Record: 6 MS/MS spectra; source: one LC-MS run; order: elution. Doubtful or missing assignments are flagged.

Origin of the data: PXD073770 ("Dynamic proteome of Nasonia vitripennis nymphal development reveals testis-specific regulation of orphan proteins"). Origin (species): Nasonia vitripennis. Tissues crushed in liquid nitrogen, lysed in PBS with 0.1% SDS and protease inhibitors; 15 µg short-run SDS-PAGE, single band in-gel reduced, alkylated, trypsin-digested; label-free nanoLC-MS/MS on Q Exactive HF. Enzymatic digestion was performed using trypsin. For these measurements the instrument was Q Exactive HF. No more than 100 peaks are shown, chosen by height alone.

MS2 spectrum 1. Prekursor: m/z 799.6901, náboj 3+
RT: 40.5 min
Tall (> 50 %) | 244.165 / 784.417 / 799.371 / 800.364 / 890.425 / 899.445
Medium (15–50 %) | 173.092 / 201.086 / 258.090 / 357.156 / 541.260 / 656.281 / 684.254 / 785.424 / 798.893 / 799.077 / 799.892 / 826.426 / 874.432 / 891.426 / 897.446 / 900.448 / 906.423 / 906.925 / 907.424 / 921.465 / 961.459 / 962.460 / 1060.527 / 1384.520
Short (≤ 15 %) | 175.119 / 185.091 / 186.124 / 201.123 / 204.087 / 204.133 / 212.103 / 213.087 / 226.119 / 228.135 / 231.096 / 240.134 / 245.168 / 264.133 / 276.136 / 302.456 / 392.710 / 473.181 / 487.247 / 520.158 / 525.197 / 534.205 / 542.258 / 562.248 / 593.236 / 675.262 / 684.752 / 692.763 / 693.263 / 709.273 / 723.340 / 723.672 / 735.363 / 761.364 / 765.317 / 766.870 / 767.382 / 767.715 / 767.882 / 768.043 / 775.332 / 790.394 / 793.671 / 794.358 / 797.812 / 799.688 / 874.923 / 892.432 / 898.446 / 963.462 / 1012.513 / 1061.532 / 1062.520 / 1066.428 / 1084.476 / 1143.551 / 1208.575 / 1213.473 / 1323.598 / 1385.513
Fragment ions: 244.165 = y2; 245.168 = y2 iso1; 264.133 = a2; 392.710 = y7^2+; 487.247 = y4; 534.205 = b8-NH3^2+; 541.260 = int(PTVQD); 675.262 = b5-NH3; 684.254 = b11-NH3^2+; 684.752 = b11-NH3^2+ iso1; 692.763 = b11^2+; 693.263 = b11^2+ iso1; 767.382 = y7-NH3; 784.417 = y7; 785.424 = y7 iso1; 793.671 = prec-NH3^3+; 797.812 = b13-H2O^2+; 899.445 = y8; 900.448 = y8 iso1; 1012.513 = y9; 1213.473 = b9; 1384.520 = b11; 1385.513 = b11 iso1
Best candidate: QYERDC[+57.0215]MTENGIDPTVQDPK selected as M+1
Match probability: 90%
Calculated monoisotopic mass: 2395.0420 Da
Backbone bonds with an ion: 6 of 19
Stretches of unproven order: Q1-E9, N10-G11, P14-V16, Q17-D18, P19-K20

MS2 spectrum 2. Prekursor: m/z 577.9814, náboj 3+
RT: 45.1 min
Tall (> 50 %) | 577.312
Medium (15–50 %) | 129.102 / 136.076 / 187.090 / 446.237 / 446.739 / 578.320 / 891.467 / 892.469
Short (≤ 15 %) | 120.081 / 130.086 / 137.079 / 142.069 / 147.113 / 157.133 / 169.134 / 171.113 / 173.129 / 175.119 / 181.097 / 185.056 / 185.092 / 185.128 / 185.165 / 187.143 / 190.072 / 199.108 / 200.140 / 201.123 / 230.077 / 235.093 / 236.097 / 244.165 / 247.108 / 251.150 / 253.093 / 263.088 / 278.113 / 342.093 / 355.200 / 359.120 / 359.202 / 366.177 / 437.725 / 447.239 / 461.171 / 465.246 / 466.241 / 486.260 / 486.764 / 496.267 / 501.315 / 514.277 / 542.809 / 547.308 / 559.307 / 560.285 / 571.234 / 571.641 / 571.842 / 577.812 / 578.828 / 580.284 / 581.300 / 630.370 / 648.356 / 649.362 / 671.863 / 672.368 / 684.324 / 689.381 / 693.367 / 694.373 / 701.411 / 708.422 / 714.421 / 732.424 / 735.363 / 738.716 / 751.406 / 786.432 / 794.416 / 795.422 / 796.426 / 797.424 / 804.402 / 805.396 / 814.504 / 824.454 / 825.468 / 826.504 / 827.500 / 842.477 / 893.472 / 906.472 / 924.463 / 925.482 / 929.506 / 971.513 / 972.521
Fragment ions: 129.102 = y1-H2O; 130.086 = y1-NH3; 147.113 = y1; 244.165 = y2; 355.200 = y3-H2O; 571.234 = b5-H2O; 571.641 = prec-H2O^3+; 571.842 = y10^2+; 684.324 = b6-H2O; 701.411 = y6; 751.406 = y13^2+; 814.504 = y7
Best candidate: QTTEELSQLSLKEPK selected as M+1
Match probability: 90%
Calculated monoisotopic mass: 1729.9098 Da
Backbone bonds with an ion: 6 of 14
Stretches of unproven order: Q1-T2, T3-E5, L6-Q8, S10-E13

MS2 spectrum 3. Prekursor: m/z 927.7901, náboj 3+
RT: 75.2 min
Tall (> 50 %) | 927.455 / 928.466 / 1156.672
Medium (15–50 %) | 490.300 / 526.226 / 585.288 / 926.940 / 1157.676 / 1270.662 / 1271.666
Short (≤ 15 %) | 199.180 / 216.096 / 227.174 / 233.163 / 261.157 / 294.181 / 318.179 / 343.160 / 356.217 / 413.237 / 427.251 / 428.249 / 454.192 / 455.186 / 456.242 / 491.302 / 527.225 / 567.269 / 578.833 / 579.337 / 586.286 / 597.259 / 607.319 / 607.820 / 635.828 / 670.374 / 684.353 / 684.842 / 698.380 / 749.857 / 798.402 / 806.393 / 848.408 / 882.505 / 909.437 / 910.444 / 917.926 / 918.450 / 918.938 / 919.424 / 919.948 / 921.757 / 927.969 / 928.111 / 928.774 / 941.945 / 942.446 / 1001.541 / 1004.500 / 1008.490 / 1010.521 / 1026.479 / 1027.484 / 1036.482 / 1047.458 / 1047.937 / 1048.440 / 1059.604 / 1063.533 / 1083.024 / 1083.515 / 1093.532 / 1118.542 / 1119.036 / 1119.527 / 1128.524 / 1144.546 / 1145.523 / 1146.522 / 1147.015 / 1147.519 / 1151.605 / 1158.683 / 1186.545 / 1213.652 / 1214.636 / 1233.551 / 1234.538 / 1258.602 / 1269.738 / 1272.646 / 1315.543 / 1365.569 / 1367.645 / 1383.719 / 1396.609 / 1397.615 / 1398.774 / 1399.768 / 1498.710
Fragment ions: 607.319 = y11^2+; 607.820 = y11^2+ iso1; 635.828 = y12^2+; 1001.541 = y9; 1119.527 = b10; 1213.652 = y11; 1233.551 = b11; 1270.662 = y12; 1271.666 = y12 iso1; 1383.719 = y13; 1396.609 = b12; 1397.615 = b12 iso1
Best candidate: EAM[+15.9949]HFLSSLSNYIGPDGLEVNDVKK selected as M+2
Match probability: 80%

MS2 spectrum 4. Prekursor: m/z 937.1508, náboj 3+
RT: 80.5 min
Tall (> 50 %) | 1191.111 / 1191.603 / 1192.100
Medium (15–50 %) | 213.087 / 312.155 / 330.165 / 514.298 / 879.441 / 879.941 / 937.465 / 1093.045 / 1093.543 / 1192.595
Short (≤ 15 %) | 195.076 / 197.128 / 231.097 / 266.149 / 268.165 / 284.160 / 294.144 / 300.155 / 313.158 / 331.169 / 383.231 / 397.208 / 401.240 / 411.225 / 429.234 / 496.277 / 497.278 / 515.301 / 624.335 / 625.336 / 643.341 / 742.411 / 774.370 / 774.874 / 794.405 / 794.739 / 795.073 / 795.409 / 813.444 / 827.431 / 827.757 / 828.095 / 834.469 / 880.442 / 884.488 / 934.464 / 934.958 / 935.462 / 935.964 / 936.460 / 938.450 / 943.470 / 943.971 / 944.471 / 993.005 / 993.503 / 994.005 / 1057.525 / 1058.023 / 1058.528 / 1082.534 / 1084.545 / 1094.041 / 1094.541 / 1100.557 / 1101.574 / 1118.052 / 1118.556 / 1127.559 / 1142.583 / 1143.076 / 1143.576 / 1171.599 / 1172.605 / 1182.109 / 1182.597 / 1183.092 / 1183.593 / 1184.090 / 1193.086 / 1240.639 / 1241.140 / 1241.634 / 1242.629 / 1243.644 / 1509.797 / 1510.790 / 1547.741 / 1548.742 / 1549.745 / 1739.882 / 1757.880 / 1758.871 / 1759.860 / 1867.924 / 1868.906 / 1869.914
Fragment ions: no ion series assigned
Best candidate: unidentified

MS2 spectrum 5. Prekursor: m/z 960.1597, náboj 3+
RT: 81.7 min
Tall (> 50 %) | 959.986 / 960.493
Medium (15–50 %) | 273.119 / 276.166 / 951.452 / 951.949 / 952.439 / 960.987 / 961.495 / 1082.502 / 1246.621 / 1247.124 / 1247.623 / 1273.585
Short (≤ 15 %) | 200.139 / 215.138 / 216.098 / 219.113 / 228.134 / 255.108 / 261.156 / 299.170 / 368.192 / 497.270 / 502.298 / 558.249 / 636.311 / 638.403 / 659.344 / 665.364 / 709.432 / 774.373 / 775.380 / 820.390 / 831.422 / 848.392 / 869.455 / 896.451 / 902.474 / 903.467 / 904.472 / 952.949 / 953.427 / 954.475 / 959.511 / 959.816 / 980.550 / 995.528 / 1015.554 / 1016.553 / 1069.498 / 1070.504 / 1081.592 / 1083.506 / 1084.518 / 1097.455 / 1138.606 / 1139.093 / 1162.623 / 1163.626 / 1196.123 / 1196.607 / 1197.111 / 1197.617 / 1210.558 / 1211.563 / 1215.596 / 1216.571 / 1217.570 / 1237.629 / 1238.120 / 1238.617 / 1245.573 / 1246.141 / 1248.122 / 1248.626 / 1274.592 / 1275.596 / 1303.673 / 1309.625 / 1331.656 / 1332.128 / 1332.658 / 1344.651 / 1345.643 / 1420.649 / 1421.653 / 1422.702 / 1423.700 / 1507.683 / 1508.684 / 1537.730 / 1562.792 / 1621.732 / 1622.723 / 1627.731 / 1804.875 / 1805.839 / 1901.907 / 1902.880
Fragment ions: 255.108 = b3-H2O; 261.156 = y2; 273.119 = b3; 368.192 = b4-H2O; 659.344 = y6; 665.364 = y12-NH3^2+; 774.373 = y7; 775.380 = y7 iso1; 902.474 = y8; 959.816 = prec^3+; 1015.554 = y9; 1016.553 = y9 iso1; 1138.606 = y20^2+; 1162.623 = y10; 1163.626 = y10 iso1; 1196.123 = y21^2+; 1237.629 = y22-H2O^2+; 1238.120 = y22-H2O^2+ iso1; 1238.617 = y22-H2O^2+ iso2; 1246.621 = y22^2+; 1247.124 = y22^2+ iso1; 1247.623 = y22^2+ iso2; 1248.122 = y22^2+ iso3; 1562.792 = y14
Best candidate: GNTITDDDLEKLSEALFIKDVNNANK selected as M+1
Match probability: 90%
Calculated monoisotopic mass: 2876.4403 Da
Backbone bonds with an ion: 11 of 25
Stretches of unproven order: G1-T3, D7-L12, S13-L16, V21-A24, N25-K26

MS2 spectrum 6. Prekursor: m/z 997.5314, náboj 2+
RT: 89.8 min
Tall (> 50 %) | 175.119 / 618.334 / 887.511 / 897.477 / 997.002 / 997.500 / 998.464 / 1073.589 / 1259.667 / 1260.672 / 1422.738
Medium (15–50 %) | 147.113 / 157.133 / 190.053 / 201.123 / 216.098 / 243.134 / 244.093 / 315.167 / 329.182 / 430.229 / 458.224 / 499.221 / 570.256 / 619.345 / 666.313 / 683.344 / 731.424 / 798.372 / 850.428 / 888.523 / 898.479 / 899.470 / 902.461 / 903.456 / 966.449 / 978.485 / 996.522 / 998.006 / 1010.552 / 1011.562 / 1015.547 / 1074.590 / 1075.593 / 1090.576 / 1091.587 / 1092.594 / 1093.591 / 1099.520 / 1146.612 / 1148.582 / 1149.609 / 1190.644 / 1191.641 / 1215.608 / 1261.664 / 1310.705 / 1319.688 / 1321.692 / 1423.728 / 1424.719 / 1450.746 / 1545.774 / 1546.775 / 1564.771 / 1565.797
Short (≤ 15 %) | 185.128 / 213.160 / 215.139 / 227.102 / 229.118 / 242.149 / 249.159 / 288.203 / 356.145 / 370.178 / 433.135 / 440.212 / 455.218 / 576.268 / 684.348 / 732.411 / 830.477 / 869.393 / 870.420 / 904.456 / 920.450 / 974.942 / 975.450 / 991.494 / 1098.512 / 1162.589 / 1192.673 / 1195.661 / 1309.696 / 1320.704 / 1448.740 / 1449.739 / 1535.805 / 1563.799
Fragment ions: 175.119 = y1; 215.139 = a2; 216.098 = int(SGA); 242.149 = int(GAL); 243.134 = b2; 329.182 = int(SGAL); 430.229 = a5; 440.212 = b5-H2O; 458.224 = b5; 618.334 = y5; 731.424 = y6; 887.511 = y8; 920.450 = b8; 1073.589 = y9; 1074.590 = y9 iso1; 1075.593 = y9 iso2; 1259.667 = y10; 1260.672 = y10 iso1; 1422.738 = y11; 1535.805 = y12
Best candidate: LESGALYWWGVLPFAQR selected as M+1
Match probability: 90%
Calculated monoisotopic mass: 1992.0258 Da
Backbone bonds with an ion: 9 of 16
Stretches of unproven order: L1-E2, S3-A5, G10-V11, P13-Q16